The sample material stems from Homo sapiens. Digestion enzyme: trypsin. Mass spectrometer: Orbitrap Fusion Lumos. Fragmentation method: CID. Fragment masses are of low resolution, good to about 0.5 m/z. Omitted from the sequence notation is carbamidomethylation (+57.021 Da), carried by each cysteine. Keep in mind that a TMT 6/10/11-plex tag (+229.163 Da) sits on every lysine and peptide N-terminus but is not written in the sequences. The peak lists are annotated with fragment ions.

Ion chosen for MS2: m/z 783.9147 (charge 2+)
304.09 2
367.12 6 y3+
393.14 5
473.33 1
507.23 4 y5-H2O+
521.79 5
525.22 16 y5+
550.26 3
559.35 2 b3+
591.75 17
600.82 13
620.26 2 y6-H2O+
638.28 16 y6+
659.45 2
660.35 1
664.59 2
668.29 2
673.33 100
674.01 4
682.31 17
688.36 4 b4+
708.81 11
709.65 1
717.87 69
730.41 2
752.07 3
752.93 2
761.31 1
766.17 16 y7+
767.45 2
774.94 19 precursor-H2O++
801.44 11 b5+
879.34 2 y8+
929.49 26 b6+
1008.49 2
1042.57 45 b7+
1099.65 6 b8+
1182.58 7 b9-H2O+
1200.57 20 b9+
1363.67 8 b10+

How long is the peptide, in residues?
Number of residues: 12.

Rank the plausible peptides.
* SLEELQIGTYAN [99%]

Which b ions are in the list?
b3, b4, b5, b6, b7, b8, b9 and b10.